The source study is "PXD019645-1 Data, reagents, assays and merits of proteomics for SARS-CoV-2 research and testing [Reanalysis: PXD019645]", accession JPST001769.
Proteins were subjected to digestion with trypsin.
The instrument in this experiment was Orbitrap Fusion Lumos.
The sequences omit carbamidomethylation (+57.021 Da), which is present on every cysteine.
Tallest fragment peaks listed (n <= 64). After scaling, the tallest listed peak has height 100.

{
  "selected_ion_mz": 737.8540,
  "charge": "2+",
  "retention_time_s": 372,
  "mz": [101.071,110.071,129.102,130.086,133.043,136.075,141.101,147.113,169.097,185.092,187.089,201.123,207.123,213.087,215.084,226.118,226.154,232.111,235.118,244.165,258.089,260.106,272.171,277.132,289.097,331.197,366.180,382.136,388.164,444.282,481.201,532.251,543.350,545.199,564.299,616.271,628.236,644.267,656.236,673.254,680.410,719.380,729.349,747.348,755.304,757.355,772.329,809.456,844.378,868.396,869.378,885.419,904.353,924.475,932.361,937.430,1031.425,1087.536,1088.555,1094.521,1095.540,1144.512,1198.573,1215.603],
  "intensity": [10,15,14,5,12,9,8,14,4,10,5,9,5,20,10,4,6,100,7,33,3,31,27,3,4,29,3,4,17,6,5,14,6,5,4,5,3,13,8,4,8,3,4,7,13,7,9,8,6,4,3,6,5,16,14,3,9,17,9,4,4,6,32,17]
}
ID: CVQYDEHVISPK 0.99
Modifications: only the fixed ones
Formula: C64H99N17O21S
Theoretical neutral mass: 1473.6922 Da
Precursor error: +0.8 ppm
Matched intensity: 68%
Measured neutral mass: 1473.693 Da
Order not shown by the fragments: C1-V2
Annotated peaks: {"immonium Q": 101.071, "immonium H": 110.071, "y1-H2O": 129.102, "y1-NH3": 130.086, "a1": 133.043, "immonium Y": 136.075, "y1": 147.113, "int SP": 185.092, "int IS": 201.123, "y2-H2O": 226.154, "a2": 232.111, "y2": 244.165, "b2": 260.106, "y3": 331.197, "int EHV": 366.180, "int DEH": 382.136, "b3": 388.164, "y4": 444.282, "int DEHV": 481.201, "y5": 543.350, "int YDEH": 545.199, "b10(2+)": 616.271, "y6": 680.410, "precursor-NH3(2+)": 729.349, "y7": 809.456, "y8": 924.475, "b7": 932.361, "b8": 1031.425, "y9": 1087.536, "b9": 1144.512, "y10-NH3": 1198.573, "y10": 1215.603}